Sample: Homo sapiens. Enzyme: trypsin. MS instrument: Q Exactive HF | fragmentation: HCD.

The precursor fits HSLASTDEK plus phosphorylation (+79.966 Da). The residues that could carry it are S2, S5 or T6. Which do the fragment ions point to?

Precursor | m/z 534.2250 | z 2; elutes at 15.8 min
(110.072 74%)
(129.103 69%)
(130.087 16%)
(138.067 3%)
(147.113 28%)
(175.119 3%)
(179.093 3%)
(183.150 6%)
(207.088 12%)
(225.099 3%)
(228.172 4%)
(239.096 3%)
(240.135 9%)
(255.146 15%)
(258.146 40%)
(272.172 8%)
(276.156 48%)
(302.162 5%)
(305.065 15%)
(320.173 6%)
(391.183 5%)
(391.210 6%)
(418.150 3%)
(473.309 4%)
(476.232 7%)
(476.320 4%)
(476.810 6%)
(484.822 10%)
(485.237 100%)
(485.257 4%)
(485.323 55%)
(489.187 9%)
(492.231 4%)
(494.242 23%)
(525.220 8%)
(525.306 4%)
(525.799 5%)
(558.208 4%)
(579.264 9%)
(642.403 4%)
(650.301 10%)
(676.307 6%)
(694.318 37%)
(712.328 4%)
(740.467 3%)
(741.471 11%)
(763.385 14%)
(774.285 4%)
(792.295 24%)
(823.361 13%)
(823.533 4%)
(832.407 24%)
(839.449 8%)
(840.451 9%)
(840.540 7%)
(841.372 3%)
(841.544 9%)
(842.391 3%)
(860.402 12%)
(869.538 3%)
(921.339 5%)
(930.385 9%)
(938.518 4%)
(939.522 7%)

With the modification at S2, the peptide reads HS(ph)LASTDEK. Take b2 at 305.065, y6 at 650.301 and y7 at 763.385: this evidence fits S2 and not S5. It is S2, and not T6, that fits b2 at 305.065, y6 at 650.301 and y7 at 763.385.

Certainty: secure
Ion assignments: [(110.072, "imm(H)"), (129.103, "y1-18"), (130.087, "y1-17"), (147.113, "y1"), (207.088, "b2-98"), (258.146, "y2-18"), (276.156, "y2"), (305.065, "b2"), (320.173, "b3-98"), (391.183, "y3"), (391.210, "b4-98"), (418.150, "b3"), (485.237, "precursor-98^2+"), (489.187, "b4"), (492.231, "y4"), (525.220, "precursor-18^2+"), (558.208, "b5-18"), (579.264, "y5"), (650.301, "y6"), (694.318, "b7-98"), (763.385, "y7"), (774.285, "b7-18"), (792.295, "b7"), (823.361, "b8-98"), (832.407, "y8-98"), (921.339, "b8"), (930.385, "y8")]